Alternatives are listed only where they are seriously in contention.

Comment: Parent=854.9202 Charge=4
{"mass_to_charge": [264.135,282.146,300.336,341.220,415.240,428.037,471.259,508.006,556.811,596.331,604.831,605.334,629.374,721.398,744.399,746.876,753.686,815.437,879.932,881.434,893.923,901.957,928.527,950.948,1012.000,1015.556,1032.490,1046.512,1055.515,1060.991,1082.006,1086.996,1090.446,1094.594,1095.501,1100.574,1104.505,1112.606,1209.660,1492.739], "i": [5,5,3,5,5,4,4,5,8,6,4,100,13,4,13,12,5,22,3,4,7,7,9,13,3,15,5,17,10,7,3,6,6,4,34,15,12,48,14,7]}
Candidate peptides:
#1 GSALAALHC[Carbamidomethyl]GR[Label:13C(6)]PPES[Phospho]PVNYGSPPSIADTLFSR[Label:13C(6)]	confident, 99%
PTMs: carbamidomethylation on C9, a heavy SILAC label on R11, phosphorylation on S15 and a heavy SILAC label on R32; Chemical formula: C133[13C]12H227N42O49PS; Calculated mass: 3415.6423 Da; Precursor mass error: +2.7 ppm; Intensity explained: 87%; Cleavages seen: 16 of 31; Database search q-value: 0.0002; Taxon: Homo sapiens; Order not shown by the fragments: G1-A6, L7-H8, G10-R11, P12-V17, T28-L29, F30-R32
Ions assigned: 605.334 y11^2+, 1112.606 y10, 1095.501 b21-18^2+, 815.437 y7, 1100.574 b11, 1015.556 y9, 1209.660 y11, 744.399 y6, 629.374 y5, 950.948 b18^2+, 1104.505 b21^2+, 746.876 b15-98^2+, 1055.515 b21-98^2+, 928.527 y8, 556.811 y10^2+, 901.957 b18-98^2+, 1060.991 b20^2+, 893.923 b17^2+, 1492.739 b15-98, 596.331 y11-18^2+, 1032.490 b19^2+, 264.135 int. SPP-18, 415.240 y3, 282.146 int. SPP, 471.259 b6, 721.398 b8, 1094.594 y10-18, 881.434 b9, 1012.000 b20-98^2+

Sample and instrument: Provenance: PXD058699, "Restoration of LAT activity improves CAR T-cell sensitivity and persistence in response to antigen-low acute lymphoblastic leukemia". Origin (species): Homo sapiens. Conditions of this sample: strain: Jurkat (CD22BBz CAR clone) co-incubated with NALM6; material: cells; time: 15 min co-incubation; extract: phosphopeptides (TiO2 and Fe-NTA enrichment); fraction: high pH fraction 11. Digestion of the proteins employed trypsin. Note that the data were acquired on Q Exactive HF-X with HCD fragmentation.